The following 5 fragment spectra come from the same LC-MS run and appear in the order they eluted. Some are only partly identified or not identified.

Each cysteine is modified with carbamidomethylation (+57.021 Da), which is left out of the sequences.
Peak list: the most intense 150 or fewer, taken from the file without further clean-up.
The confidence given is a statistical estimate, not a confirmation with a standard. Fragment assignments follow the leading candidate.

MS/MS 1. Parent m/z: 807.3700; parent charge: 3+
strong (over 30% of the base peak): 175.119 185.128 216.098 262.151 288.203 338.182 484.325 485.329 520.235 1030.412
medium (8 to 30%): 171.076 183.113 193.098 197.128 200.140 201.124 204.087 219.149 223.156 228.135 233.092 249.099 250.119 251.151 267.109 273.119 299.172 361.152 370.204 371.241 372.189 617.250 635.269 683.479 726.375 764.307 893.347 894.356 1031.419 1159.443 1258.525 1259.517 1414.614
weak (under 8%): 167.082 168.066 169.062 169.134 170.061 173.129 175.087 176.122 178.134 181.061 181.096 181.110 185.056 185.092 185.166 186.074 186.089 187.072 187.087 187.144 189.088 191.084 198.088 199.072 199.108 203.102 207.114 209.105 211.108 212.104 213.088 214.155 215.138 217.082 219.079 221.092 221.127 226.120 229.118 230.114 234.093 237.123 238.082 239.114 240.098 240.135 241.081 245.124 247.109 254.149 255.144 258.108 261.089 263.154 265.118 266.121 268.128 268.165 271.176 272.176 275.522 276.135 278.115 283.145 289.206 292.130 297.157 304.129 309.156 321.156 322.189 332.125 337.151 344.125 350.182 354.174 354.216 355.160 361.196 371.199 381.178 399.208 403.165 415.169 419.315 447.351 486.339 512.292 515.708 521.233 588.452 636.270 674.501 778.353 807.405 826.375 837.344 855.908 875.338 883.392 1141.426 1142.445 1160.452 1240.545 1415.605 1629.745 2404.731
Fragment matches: y1 at 175.119 | y2 at 262.151 | y4 at 520.235 | y5 at 635.269 | y6 at 764.307 | y7 at 893.347 | y8 at 1030.412 | y8 2+ at 515.708 | y9 at 1159.443 | y10 at 1258.525 | y12 at 1414.614 | b2 at 185.128 | b3 at 299.172 | y2-NH3 at 245.124 | y5-H2O at 617.250 | y7-H2O at 875.338 | y9-H2O at 1141.426 | y9-NH3 at 1142.445 | a3 at 271.176 | SQG internal at 273.119 | SQGV internal at 372.189 | y1 iso1 at 176.122 | y2 iso1 at 263.154 | y5 iso1 at 636.270 | y7 iso1 at 894.356 | y8 iso1 at 1031.419 | y9 iso1 at 1160.452 | y10 iso1 at 1259.517 | y12 iso1 at 1415.605
Putative IDs:
  LANYTN[Deamidated]LSQGVVEHEEDEESR 45%
  LANYTNLSQGVVEHEEDEESR picked at isotope +1 30%
  LANYTNLSQ[Deamidated]GVVEHEEDEESR 20%

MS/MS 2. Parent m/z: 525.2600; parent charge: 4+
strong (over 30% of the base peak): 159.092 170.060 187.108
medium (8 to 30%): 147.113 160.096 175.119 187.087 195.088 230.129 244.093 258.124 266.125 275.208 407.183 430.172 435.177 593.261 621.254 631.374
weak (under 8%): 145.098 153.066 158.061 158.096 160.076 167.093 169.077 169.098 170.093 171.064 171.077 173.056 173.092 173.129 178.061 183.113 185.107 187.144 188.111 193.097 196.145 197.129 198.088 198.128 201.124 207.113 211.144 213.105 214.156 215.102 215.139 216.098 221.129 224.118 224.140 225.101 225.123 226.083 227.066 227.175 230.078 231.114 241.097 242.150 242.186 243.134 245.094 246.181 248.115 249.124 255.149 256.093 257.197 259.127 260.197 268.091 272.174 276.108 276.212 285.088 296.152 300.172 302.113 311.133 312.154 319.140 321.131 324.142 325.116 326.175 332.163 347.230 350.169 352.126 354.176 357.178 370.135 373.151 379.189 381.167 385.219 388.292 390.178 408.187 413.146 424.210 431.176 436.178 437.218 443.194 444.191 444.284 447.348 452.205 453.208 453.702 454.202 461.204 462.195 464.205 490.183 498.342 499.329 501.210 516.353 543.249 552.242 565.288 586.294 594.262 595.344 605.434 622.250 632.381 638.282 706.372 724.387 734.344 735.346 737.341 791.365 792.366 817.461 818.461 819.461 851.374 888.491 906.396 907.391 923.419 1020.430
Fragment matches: y1 at 147.113 | y2 at 275.208 | y3 at 388.292 | y4 at 516.353 | y5 at 631.374 | y6 at 817.461 | y7 at 888.491 | b2 at 258.124 | b4 at 452.205 | b5 at 638.282 | b8 at 923.419 | y2-H2O at 257.197 | y4-H2O at 498.342 | y4-NH3 at 499.329 | b9-H2O at 1020.430 | a2 at 230.129 | a4 at 424.210 | AGH internal at 266.125 | DQL internal at 357.178 | AWD internal at 373.151 | GHW internal at 381.167 | WDQ internal at 430.172 | AAWD internal at 444.191 | AWDQ internal at 501.210 | imm(W) at 159.092 | imm(W) iso1 at 160.096 | b2 iso1 at 259.127 | y2 iso1 at 276.212 | WDQ internal iso1 at 431.176 | b4 iso1 at 453.208 | y5 iso1 at 632.381 | y6 iso1 at 818.461 | y6 iso2 at 819.461
Putative IDs:
  WAGHWLGDN[Deamidated]TAAWDQLKK 95%
Chemical formula: C97H136N26O27
Error: +1.9 ppm
Order not fixed by the main ion series: W1-A2, G3-H4, L6-D8, N9-A11

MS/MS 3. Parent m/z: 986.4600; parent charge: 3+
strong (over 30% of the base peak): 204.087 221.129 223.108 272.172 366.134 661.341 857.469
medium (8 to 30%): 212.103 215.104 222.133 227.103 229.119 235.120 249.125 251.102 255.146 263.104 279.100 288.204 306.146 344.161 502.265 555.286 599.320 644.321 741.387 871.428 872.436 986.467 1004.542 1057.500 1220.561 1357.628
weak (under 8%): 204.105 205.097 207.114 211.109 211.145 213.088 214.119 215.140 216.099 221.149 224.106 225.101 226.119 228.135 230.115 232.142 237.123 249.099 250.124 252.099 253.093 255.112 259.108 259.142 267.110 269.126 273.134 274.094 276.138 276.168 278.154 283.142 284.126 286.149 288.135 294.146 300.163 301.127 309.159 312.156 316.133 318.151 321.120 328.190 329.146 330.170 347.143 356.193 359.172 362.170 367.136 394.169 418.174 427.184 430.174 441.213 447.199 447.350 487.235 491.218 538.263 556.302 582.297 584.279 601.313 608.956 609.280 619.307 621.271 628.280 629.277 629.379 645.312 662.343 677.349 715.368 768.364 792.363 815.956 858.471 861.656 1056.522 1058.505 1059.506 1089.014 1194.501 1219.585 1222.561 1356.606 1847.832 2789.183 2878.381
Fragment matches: y2 at 272.172 | y5 at 555.286 | y8 at 871.428 | y10 at 1057.500 | y11 at 1220.561 | y12 at 1357.628 | y16 at 1847.832 | b2 at 249.125 | b3 at 306.146 | y2-NH3 at 255.146 | y4-NH3 at 441.213 | y5-NH3 at 538.263 | b3-H2O at 288.135 | a2 at 221.129 | a3 at 278.154 | p 3+ at 986.467 | QPG internal at 283.142 | PGE internal at 284.126 | TID-H2O internal at 312.156 | IDV internal at 328.190 | TID internal at 330.170 | PTY-H2O internal at 344.161 | PTY internal at 362.170 | YEH internal at 430.174 | PTYE internal at 491.218 | PTYEH internal at 628.280 | a2 iso1 at 222.133 | y8 iso1 at 872.436 | y10 iso1 at 1058.505 | y10 iso2 at 1059.506
Putative IDs:
  TFGYNTIDVVPTYEHYAN[Deamidated]STQPGEPR 90%
Chemical formula: C132H189N33O45
Error: +2.2 ppm
Order not fixed by the main ion series: T1-F2, Y4-V10, P11-E14, A17-N18, S19-Q21, P22-E24, P25-R26

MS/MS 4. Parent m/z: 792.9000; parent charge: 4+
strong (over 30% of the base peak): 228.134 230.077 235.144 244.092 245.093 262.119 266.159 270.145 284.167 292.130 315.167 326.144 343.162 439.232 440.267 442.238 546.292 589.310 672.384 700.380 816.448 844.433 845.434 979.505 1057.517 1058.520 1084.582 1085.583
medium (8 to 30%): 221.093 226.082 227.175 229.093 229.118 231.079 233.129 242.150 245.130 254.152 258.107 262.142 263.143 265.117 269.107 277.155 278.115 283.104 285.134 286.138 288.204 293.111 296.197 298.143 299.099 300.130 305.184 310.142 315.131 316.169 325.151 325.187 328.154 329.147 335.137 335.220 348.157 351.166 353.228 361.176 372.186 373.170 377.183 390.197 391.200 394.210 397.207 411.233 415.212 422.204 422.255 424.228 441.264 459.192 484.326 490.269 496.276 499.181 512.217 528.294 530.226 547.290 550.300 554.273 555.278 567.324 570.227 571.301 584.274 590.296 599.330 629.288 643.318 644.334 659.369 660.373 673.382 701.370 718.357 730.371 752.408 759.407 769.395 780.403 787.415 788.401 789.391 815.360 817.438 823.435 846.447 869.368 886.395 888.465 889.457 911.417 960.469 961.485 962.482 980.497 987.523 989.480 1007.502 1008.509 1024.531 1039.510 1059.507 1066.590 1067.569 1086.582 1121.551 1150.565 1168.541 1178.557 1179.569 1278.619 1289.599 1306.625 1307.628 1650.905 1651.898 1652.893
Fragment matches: y2 at 284.167 | y3 at 415.212 | y4 at 528.294 | y5 at 599.330 | y6 at 730.371 | y8 at 960.469 | y9 at 1057.517 | b3 at 353.228 | b4 at 440.267 | b6 at 700.380 | b7 at 787.415 | b7 2+ at 394.210 | b8 at 844.433 | b9 at 1007.502 | b10 at 1121.551 | b11 at 1178.557 | b12 at 1306.625 | y2-H2O at 266.159 | y9-H2O at 1039.510 | y10-NH3 at 1168.541 | b3-H2O at 335.220 | b4-H2O at 422.255 | b7-H2O at 769.395 | b9-H2O at 989.480 | b12-NH3 at 1289.599 | a6 at 672.384 | a9 at 979.505 | a11 at 1150.565 | a12 at 1278.619 | p-NH3 4+ at 788.401 | NGQ internal at 300.130 | MAL internal at 316.169 | GYN internal at 335.137 | SPY internal at 348.157 | VYQ internal at 391.200 | PTEM internal at 459.192 | PTEMA internal at 530.226 | a6 iso1 at 673.382 | b8 iso1 at 845.434 | b9 iso1 at 1008.509 | y9 iso1 at 1058.520 | b11 iso1 at 1179.569 | b12 iso1 at 1307.628
Putative IDs:
  RPVSPYSGYNGQLLTSVYQPTEMALMHK picked at isotope +1 90%
Chemical formula: C141H219N37O42S2
Order not fixed by the main ion series: R1-V3, P5-Y6, L13-Q19, T21-E22, H27-K28

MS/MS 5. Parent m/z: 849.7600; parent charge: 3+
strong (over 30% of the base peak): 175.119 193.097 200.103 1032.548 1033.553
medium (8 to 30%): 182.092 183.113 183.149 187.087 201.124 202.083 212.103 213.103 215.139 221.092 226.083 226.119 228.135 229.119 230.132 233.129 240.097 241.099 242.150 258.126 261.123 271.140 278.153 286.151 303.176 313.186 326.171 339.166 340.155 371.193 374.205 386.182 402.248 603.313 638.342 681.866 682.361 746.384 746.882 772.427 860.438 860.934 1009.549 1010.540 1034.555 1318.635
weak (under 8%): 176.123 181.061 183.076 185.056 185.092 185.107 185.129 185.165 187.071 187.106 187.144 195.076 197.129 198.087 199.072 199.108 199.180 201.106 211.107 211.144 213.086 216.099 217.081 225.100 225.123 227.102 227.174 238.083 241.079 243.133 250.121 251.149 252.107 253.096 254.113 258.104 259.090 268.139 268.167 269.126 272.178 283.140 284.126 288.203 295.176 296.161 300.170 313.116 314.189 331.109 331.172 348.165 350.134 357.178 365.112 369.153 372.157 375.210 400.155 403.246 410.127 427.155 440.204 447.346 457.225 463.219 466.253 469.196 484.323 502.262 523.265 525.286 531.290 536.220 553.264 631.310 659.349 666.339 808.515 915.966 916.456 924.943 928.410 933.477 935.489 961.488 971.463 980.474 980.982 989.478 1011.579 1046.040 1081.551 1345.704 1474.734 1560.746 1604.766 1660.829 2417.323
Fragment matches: y1 at 175.119 | y2 at 303.176 | y3 at 402.248 | y4 at 531.290 | y5 at 659.349 | y6 at 772.427 | y7 at 935.489 | y8 at 1032.548 | y10 2+ at 638.342 | y11 2+ at 681.866 | y12 2+ at 746.384 | y14 2+ at 860.438 | y15 2+ at 924.943 | b2 at 258.126 | b3 at 386.182 | b4 at 457.225 | y2-NH3 at 286.151 | y11-NH3 at 1345.704 | y12-NH3 at 1474.734 | y15-H2O 2+ at 915.966 | y15-NH3 2+ at 916.456 | y16-NH3 2+ at 980.474 | b3-NH3 at 369.153 | a2 at 230.132 | AQA internal at 271.140 | QAL internal at 313.186 | SSR internal at 331.172 | QEV-H2O internal at 339.166 | QEV internal at 357.178 | LQE internal at 371.193 | PYL internal at 374.205 | PYLQE internal at 631.310 | y1 iso1 at 176.123 | QAL internal iso1 at 314.189 | PYL internal iso1 at 375.210 | y11 2+ iso1 at 682.361 | y12 2+ iso1 at 746.882 | y14 2+ iso1 at 860.934 | y16-NH3 2+ iso1 at 980.982 | y8 iso1 at 1033.553 | y8 iso2 at 1034.555
Putative IDs:
  WAQALQEVEESSRPYLQEVQR picked at isotope +1 65%
  WAQALQ[Deamidated]EVEESSRPYLQEVQR 25%

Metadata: Origin (species): Homo sapiens. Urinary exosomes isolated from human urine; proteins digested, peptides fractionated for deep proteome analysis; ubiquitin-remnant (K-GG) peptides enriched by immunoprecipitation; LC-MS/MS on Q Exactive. Recorded for this sample: material: urinary exosomes. Enzyme: trypsin. Fragmentation = HCD.